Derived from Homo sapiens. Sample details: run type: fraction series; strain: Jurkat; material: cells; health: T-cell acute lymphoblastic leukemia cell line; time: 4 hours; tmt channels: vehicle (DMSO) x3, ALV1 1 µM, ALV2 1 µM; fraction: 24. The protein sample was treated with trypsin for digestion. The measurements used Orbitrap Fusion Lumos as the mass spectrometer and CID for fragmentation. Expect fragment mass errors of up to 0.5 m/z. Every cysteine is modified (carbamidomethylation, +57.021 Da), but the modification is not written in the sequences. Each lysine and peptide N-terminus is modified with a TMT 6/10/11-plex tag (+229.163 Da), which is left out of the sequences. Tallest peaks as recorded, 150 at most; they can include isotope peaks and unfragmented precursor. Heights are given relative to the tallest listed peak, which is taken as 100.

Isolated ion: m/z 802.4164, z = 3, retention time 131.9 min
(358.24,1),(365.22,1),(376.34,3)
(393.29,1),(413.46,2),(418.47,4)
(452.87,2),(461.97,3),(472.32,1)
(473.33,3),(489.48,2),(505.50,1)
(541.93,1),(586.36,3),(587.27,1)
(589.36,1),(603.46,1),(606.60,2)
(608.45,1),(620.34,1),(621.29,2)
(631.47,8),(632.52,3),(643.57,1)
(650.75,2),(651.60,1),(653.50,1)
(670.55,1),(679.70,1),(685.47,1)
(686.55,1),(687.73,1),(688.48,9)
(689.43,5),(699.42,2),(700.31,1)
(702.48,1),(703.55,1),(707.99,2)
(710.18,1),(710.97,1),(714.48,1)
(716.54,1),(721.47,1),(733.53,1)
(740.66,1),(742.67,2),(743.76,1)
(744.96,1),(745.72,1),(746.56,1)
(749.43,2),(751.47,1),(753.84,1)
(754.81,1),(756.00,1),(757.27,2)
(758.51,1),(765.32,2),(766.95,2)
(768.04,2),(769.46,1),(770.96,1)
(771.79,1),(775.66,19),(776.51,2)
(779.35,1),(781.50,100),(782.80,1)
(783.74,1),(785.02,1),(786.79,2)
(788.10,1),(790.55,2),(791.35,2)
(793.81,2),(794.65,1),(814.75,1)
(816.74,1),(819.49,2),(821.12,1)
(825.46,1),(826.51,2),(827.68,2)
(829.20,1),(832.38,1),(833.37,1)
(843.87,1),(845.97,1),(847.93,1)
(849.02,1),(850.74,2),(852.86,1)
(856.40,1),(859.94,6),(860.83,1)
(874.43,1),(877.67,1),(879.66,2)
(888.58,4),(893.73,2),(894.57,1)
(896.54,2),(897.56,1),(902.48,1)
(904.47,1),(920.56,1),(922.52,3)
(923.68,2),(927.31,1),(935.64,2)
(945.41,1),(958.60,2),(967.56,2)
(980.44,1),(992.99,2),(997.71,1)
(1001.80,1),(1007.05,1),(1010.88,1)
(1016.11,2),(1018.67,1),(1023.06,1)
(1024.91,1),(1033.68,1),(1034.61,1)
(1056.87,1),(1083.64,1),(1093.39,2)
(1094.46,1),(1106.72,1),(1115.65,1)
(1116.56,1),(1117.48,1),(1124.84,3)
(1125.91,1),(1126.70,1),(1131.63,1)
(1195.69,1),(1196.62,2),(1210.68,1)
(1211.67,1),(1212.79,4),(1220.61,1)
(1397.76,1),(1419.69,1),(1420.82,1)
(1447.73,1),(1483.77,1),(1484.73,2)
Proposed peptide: QDLYM[Oxidation]WLSNSPHGPSAK (confidence 99%)
Mods: oxidation on M5
Formula: C102[13C]8H167N25[15N]2O31S
Calculated mass: 2404.2251 Da
Mass error: +0.9 ppm
Bond coverage: 8 of 16
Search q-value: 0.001
From protein: Ribosome biogenesis protein BRX1 homolog (BRIX1, Q8TDN6)
Position in protein: 124-140
Measured neutral mass: 2404.227 Da
Residues whose order the peaks leave open: Q1-D2, Y4-M5, W6-S10, P14-A16
Peak annotations: 376.34 y1, 413.46 y6(2+), 461.97 y7(2+), 473.33 b2, 586.36 b3, 587.27 b3 isotope, 631.47 y4, 632.52 y4 isotope, 688.48 y5, 689.43 y5 isotope, 742.67 b10(2+), 781.50 b11-H2O(2+), 896.54 b5, 897.56 b5 isotope, 922.52 y7, 923.68 y7 isotope